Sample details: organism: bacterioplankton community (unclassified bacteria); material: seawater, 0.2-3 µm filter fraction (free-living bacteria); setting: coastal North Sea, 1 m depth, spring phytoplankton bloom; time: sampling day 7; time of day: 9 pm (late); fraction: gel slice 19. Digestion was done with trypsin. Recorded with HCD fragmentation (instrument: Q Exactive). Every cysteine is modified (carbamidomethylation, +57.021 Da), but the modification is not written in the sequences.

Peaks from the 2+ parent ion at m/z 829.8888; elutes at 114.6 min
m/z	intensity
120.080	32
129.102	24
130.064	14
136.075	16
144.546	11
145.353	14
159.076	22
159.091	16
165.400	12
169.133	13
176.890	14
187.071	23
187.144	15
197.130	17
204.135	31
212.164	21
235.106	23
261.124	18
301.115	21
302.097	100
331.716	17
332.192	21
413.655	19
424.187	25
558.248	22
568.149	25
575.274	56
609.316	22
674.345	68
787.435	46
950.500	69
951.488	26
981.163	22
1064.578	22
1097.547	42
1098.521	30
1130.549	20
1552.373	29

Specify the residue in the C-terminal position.
That is lysine (K).

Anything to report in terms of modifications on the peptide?
Yes. To be listed: oxidation on M6.

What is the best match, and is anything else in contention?
DADFLM(+15.99)YLVNEQGK, very high

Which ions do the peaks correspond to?
120.080 (immonium F); 129.102 (y1-H2O); 136.075 (immonium Y); 159.076 (a2); 187.071 (b2); 204.135 (y2); 261.124 (LM(+15.99) internal); 302.097 (b3); 332.192 (y3); 424.187 (LM(+15.99)Y internal); 558.248 (y5-NH3); 575.274 (y5); 674.345 (y6); 787.435 (y7); 950.500 (y8); 1097.547 (y9)

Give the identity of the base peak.
That's b3 at m/z 302.097, in other words the first 3 residues (DAD), charge 1+.

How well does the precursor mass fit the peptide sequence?
With a calculated m/z of 829.8902, the error comes to -1.6 ppm.

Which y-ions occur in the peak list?
y2, y3, y5, y6, y7, y8 and y9.